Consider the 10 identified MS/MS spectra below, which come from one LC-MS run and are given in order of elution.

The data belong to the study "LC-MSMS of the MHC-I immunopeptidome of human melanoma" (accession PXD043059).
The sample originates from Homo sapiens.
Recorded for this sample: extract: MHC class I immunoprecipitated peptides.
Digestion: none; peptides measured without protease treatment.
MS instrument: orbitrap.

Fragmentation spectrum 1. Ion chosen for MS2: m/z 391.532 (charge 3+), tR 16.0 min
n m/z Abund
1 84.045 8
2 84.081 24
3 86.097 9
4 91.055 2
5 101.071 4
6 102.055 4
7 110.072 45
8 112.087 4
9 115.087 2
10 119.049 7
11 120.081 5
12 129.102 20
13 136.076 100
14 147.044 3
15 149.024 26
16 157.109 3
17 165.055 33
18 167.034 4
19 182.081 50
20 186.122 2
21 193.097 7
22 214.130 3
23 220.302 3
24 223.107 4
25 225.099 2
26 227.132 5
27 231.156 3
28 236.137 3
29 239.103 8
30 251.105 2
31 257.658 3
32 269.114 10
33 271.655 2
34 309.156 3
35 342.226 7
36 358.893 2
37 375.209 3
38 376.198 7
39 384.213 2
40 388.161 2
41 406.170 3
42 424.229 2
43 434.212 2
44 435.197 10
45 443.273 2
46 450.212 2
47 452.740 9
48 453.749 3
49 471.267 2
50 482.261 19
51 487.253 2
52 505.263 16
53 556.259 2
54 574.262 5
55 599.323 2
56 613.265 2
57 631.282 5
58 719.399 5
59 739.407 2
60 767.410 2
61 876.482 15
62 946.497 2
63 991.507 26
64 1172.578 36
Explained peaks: y1 +Y = 182.081; y2 +S = 269.114; y3 +H = 406.170; y5 +PA = 574.262; y6 +G = 631.282; b2 +RG = 214.130; b3 +K = 342.226; b4 +E = 471.267; b4++ = 236.137; b5++ +A = 271.655; b6 +G = 599.323; b8 +PA = 767.410; b8++ = 384.213; b9++ +H = 452.740; b10 +S = 991.507; y2-H2O = 251.105; y3-H2O = 388.161; y5-H2O = 556.259; y6-H2O = 613.265; b4-H2O++ = 227.132; b8-H2O++ = 375.209; b10-H2O++ = 487.253; a4 = 443.273; precursor = 1172.578; internal GK = 186.122; internal HS = 225.099; Imm-E-H2O = 84.045; Imm-K-NH3 = 84.081; Imm-E = 102.055; Imm-H = 110.072; Imm-R-NH3 = 112.087; Imm-Y = 136.076
ID: RGKEAGPAHSY (confidence 99%)
Mods: none; Protein: E1A-binding protein p400 (EP400, Q96L91); Observed mass: 1171.574 Da

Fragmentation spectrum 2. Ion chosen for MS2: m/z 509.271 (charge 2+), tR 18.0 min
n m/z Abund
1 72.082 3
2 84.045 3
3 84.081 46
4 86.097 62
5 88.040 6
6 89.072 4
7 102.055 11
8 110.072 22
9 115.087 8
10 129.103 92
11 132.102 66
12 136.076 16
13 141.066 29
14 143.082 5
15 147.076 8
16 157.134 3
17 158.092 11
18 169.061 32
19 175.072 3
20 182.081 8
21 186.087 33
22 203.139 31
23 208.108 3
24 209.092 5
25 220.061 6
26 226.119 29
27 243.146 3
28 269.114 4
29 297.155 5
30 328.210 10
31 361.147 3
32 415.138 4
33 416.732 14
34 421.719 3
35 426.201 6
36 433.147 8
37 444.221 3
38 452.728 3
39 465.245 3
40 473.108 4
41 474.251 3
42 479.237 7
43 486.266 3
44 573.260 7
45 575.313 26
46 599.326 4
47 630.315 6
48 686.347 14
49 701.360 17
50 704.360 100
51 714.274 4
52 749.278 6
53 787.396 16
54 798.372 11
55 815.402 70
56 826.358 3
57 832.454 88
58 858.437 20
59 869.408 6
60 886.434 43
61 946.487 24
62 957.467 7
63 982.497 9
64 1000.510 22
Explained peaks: y1 +L = 132.102; y2 +A = 203.139; y5 +RSE = 575.313; y6 +E = 704.360; y7 +K = 832.454; y7++ = 416.732; y8 +N = 946.487; b2 +AN = 186.087; b5 +KER = 599.326; b7 +SE = 815.402; b8 +A = 886.434; y8-NH3++ = 465.245; b2-NH3 = 169.061; b3-NH3 = 297.155; b4-NH3 = 426.201; b7-NH3 = 798.372; b8-NH3 = 869.408; a2 = 158.092; a8 = 858.437; internal NK = 243.146; internal RSEA = 444.221; Imm-E-H2O = 84.045; Imm-K-NH3 = 84.081; Imm-L/I = 86.097; Imm-E = 102.055
ID: ANKERSEAL (confidence 99%)
Mods: none; Protein: TRAF2 and NCK-interacting protein kinase (TNIK, Q9UKE5); Observed mass: 1016.527 Da

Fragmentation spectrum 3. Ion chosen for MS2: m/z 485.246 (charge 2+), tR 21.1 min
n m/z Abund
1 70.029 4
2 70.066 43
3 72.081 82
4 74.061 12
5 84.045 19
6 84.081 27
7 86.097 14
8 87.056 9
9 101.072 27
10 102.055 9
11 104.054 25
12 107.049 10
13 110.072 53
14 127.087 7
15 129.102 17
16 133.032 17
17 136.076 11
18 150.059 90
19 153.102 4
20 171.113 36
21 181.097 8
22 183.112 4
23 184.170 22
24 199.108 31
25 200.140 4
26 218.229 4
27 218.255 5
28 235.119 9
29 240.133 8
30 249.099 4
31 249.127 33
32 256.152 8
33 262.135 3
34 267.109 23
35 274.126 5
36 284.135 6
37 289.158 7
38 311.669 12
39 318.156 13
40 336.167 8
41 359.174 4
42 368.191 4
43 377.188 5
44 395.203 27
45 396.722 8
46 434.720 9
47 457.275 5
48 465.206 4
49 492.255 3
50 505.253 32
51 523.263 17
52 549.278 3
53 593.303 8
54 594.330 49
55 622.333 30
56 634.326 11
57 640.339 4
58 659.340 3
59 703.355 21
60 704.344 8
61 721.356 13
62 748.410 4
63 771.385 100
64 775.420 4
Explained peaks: y1 +M = 150.059; y2 +V = 249.127; y3 +Q = 377.188; y5 +EK = 634.326; y6 +H = 771.385; y7++ +P = 434.720; b2 +TP = 199.108; b3 +H = 336.167; b4 +E = 465.206; b5 +K = 593.303; b6 +Q = 721.356; y3-H2O = 359.174; b2-H2O = 181.097; b3-H2O = 318.156; b6-H2O = 703.355; b6-NH3 = 704.344; a1 = 74.061; a2 = 171.113; internal PH = 235.119; internal HE-H2O = 249.099; internal HE = 267.109; internal HEK = 395.203; internal PHEK = 492.255; internal HEKQ = 523.263; Imm-P = 70.066; Imm-V = 72.081; Imm-E-H2O = 84.045; Imm-K-NH3 = 84.081; Imm-Q = 101.072; Imm-E = 102.055; Imm-M = 104.054; Imm-H = 110.072
ID: TPHEKQVM (confidence 99%)
Mods: none; Protein: Spliceosome RNA helicase DDX39B (DDX39B, Q13838); Observed mass: 968.477 Da

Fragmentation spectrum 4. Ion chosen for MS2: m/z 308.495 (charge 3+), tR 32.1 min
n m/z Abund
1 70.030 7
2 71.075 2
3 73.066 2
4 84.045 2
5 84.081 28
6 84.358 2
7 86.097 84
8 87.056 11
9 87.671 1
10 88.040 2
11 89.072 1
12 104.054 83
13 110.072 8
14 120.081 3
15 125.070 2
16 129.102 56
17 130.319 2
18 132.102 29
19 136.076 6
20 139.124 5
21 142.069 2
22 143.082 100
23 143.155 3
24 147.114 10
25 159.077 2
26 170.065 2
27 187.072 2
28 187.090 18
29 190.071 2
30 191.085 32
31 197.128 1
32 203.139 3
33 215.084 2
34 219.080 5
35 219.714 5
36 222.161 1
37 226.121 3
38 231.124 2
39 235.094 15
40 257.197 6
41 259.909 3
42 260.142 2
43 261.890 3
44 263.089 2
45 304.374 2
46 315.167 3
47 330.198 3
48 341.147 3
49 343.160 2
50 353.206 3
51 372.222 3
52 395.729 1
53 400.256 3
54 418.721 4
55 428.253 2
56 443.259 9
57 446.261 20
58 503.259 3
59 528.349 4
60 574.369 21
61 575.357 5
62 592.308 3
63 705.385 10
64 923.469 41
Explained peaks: y1 +L = 132.102; y2 +A = 203.139; y4 +KD = 446.261; y6 +MK = 705.385; y6++ = 353.206; y7++ +M = 418.721; b2 +SM = 219.080; y4-H2O = 428.253; a2 = 191.085; precursor = 923.469; internal KDA = 315.167; internal KKD = 372.222; internal KKDA = 443.259; Imm-K-NH3 = 84.081; Imm-L/I = 86.097; Imm-D = 88.040; Imm-M = 104.054
ID: SMMKKDAL (confidence 98%)
Mods: none; Protein: Transcription factor JunD (JUND, P17535); Observed mass: 922.463 Da

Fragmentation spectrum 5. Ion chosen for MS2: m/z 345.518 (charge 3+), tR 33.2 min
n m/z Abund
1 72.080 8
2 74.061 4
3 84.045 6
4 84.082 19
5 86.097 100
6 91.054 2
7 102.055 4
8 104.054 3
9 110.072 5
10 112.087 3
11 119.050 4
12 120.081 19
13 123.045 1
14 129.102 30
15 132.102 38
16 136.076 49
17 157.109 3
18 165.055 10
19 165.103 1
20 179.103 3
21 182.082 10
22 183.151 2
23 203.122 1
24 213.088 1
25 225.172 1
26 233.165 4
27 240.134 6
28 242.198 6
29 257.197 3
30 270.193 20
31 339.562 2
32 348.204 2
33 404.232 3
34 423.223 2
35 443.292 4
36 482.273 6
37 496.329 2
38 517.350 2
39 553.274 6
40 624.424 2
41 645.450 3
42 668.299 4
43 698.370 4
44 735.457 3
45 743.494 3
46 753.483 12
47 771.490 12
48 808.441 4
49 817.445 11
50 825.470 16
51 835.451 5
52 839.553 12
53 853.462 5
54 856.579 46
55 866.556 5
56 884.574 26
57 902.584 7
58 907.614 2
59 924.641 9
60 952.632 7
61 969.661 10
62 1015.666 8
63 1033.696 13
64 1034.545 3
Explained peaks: y1 +Y = 182.082; y5 = 553.274; y6 +D = 668.299; b2 +RL = 270.193; b4 +PD = 482.273; b6++ +GR = 348.204; b8 +GT = 853.462; b8-H2O = 835.451; a2 = 242.198; a8 = 825.470; precursor = 1034.545; Imm-T = 74.061; Imm-L/I = 86.097; Imm-R-NH3 = 112.087; Imm-Y = 136.076
ID: RLPDGRGTY (confidence 99%)
Mods: none; Protein: Neuropeptide B (NPB, Q8NG41); Observed mass: 1033.532 Da

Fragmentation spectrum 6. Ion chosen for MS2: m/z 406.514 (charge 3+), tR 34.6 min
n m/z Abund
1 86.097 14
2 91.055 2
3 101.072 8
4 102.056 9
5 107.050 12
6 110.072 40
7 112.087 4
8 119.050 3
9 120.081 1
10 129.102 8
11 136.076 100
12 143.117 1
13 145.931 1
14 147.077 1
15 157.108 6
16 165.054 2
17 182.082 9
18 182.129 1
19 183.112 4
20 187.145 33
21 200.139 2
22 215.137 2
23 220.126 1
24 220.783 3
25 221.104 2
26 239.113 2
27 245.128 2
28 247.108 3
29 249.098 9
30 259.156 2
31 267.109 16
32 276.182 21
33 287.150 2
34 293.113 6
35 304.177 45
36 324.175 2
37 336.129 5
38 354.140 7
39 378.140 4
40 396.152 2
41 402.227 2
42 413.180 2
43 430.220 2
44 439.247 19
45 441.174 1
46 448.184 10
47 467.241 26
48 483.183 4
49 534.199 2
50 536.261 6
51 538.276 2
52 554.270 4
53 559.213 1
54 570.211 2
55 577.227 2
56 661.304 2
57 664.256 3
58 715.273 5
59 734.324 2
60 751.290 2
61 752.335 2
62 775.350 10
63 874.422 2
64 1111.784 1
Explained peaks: y1 +Y = 182.082; y3 +HE = 448.184; y4 +E = 577.227; y5 +S = 664.256; y6 +S = 751.290; b2 +RF = 304.177; b3 +Y = 467.241; b4 +S = 554.270; y2-H2O = 293.113; y4-H2O = 559.213; b2-NH3 = 287.150; b4-H2O = 536.261; b6-H2O = 752.335; a2 = 276.182; a3 = 439.247; internal EH-CO = 239.113; internal EH-H2O = 249.098; internal EH = 267.109; internal SEH-H2O = 336.129; internal SEH = 354.140; internal EHE-H2O = 378.140; internal EHE = 396.152; internal SSEH = 441.174; internal SEHE = 483.183; Imm-E = 102.056; Imm-H = 110.072; Imm-R-NH3 = 112.087; Imm-F = 120.081; Imm-Y = 136.076
ID: RFYSSEHEY (confidence 99%)
Mods: none; Protein: UBX domain-containing protein 2B (UBXN2B, Q14CS0); Observed mass: 1216.520 Da

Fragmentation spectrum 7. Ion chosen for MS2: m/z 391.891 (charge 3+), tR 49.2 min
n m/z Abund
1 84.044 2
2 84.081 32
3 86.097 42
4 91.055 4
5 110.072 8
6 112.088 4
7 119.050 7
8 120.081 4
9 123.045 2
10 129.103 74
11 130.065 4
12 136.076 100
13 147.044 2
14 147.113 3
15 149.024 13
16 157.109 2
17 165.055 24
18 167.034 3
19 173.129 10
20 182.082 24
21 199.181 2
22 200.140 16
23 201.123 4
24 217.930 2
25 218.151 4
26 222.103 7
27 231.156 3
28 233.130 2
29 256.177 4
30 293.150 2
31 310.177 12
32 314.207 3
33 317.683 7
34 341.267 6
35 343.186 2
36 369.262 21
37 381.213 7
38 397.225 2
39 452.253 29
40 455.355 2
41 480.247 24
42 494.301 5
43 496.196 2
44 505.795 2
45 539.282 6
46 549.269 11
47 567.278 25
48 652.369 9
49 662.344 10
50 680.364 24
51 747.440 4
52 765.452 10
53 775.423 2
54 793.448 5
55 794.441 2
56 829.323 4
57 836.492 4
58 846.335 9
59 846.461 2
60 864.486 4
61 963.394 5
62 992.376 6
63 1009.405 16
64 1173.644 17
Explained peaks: y1 +Y = 182.082; y2 +K = 310.177; y3 +A = 381.213; y4 +I = 494.301; b2 +RW = 343.186; b3 +H = 480.247; b4 +S = 567.278; b5 +L = 680.364; b6 +I = 793.448; b6++ = 397.225; b7 +A = 864.486; y2-NH3 = 293.150; b4-H2O = 549.269; a3 = 452.253; a4 = 539.282; a5 = 652.369; a6 = 765.452; a7 = 836.492; internal SL-CO = 173.129; internal AK = 200.140; internal SL = 201.123; internal SLI = 314.207; Imm-K-NH3 = 84.081; Imm-L/I = 86.097; Imm-H = 110.072; Imm-R-NH3 = 112.088; Imm-Y = 136.076
ID: RWHSLIAKY (confidence 99%)
Mods: none; Protein: F-box only protein 15 (FBXO15, Q8NCQ5); Observed mass: 1172.651 Da

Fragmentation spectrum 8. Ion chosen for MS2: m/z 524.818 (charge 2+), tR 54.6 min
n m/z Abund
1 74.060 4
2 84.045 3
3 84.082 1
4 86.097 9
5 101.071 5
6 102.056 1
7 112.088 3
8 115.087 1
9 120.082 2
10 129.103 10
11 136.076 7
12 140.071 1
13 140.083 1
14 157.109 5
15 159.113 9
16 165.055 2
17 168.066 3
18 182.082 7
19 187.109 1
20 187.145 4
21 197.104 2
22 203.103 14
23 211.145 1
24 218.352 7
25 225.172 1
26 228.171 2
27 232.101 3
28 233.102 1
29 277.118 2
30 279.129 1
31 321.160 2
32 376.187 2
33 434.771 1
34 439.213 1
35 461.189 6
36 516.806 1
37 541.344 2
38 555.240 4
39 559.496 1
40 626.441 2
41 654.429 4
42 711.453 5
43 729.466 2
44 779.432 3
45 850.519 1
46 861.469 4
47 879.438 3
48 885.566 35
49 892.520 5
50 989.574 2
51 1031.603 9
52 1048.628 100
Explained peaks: y1 +Y = 182.082; y7 = 779.432; y8 +L = 892.520; b5 = 541.344; b6 +I = 654.429; b7 +G = 711.453; y2-NH3 = 321.160; b8-NH3 = 850.519; precursor = 1048.628; Imm-T = 74.060; Imm-L/I = 86.097; Imm-R-NH3 = 112.088; Imm-Y = 136.076
ID: RLLTGIGRY (confidence 90%)
Mods: none; Protein: Spatacsin (SPG11, Q96JI7); Observed mass: 1047.621 Da

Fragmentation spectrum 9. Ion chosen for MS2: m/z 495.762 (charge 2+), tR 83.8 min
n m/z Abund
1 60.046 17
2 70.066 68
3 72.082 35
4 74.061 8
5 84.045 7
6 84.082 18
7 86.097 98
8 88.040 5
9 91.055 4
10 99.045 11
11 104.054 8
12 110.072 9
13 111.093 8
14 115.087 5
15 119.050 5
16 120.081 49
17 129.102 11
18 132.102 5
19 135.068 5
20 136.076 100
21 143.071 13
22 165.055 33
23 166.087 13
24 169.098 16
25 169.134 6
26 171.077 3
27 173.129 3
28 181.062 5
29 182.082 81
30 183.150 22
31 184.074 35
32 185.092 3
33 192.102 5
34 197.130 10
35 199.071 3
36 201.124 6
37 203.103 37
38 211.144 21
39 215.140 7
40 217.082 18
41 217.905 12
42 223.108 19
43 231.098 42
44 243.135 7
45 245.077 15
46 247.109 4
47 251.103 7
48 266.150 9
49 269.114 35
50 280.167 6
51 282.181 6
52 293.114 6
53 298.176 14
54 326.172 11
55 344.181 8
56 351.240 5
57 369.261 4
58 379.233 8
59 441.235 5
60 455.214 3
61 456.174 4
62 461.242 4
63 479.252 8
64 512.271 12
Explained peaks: y1 +Y = 182.082; y2 +S = 269.114; y4 +PL = 479.252; b2 +TE = 231.098; b3 +L = 344.181; b4 +P = 441.235; b5 +A = 512.271; y2-H2O = 251.103; y4-H2O = 461.242; b3-H2O = 326.172; a1 = 74.061; a2 = 203.103; internal PA = 169.098; internal LS-CO = 173.129; internal LP-CO = 183.150; internal LS = 201.124; internal LP = 211.144; internal EL-CO = 215.140; internal EL = 243.135; internal PAP = 266.150; internal PLS-H2O = 280.167; internal LPA = 282.181; internal PLS = 298.176; internal LPAP = 379.233; Imm-S = 60.046; Imm-P = 70.066; Imm-E-H2O = 84.045; Imm-L/I = 86.097; Imm-Y = 136.076
ID: TELPAPLSY (confidence 99%)
Mods: none; Protein: Presenilin-1 (PSEN1, P49768); Observed mass: 989.509 Da

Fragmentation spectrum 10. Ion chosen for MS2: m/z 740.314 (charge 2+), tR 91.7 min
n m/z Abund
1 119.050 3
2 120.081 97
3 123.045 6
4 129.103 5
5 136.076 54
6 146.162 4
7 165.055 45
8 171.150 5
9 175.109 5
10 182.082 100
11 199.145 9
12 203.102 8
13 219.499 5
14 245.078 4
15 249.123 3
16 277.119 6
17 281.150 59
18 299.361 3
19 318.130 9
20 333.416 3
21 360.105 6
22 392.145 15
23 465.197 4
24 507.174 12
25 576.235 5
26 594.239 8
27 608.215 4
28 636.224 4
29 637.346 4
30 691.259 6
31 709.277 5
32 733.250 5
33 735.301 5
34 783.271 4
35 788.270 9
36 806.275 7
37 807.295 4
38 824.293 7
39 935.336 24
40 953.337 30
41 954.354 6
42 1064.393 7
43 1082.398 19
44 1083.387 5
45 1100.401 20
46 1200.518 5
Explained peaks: y1 +Y = 182.082; y2 +V = 281.150; b2 +TT = 203.102; b3 +D = 318.130; b4 +F = 465.197; b5 +E = 594.239; b6 +D = 709.277; b7 +D = 824.293; b8 +E = 953.337; b9 +F = 1100.401; b5-H2O = 576.235; b6-H2O = 691.259; b7-H2O = 806.275; b8-H2O = 935.336; b9-H2O = 1082.398; a2 = 175.109; internal VV-CO = 171.150; internal VV = 199.145; internal ED = 245.078; internal FE-CO = 249.123; internal FE = 277.119; internal EDD = 360.105; internal DFE = 392.145; internal DFED = 507.174; Imm-F = 120.081; Imm-Y = 136.076
ID: TTDFEDDEFVVY (confidence 99%)
Mods: none; Protein: Protein mono-ADP-ribosyltransferase PARP4 (PARP4, Q9UKK3); Observed mass: 1478.613 Da